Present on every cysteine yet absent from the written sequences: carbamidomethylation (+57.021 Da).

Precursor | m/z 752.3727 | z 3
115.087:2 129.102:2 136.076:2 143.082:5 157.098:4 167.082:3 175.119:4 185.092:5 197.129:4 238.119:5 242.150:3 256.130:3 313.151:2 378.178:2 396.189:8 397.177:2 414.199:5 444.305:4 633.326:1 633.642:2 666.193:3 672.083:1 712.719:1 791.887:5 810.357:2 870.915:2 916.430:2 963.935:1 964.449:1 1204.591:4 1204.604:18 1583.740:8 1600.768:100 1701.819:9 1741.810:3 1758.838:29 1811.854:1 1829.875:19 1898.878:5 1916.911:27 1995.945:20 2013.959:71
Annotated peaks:
  175.119 y1
  444.305 y3
  1204.604 y12
  1600.768 y16
  1701.819 y17
  1758.838 y18
  1829.875 y19
  1916.911 y20
  2013.959 y21
  143.082 b2
  242.150 b3
  1583.740 y16-NH3
  791.887 y16-H2O^2
  1741.810 y18-NH3
  870.915 y18-H2O^2
  1811.854 y19-H2O
  1995.945 y21-H2O
  115.087 a2
  157.098 internal-PS-CO
  167.082 internal-PS-H2O
  185.092 internal-PS
  197.129 internal-VP
  238.119 internal-PSA-H2O
  256.130 internal-PSA
  313.151 internal-PSAG
  414.199 internal-PSAGT
Best match: AAVPSAGTPPSDAGSGGTQSDLRR
Estimated confidence: fairly high
Runners-up: none close
Modified residues: none
Chemical formula: C91H151N31O36
Monoisotopic mass: 2254.0938 Da
Error: +1.1 ppm
Backbone bonds with an ion: 10 of 23
Protein match: UV excision repair RAD23 protein, putative (Tb06.26G9.360, Q587D1)
Organism: Trypanosoma brucei
Measured neutral mass: 2254.096 Da

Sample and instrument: Source species: Trypanosoma brucei. The sample was digested using trypsin. Mass spectrometer: Q Exactive. The peak lists were processed by MaxQuant, which moves fragments of known charge to their 1+ m/z.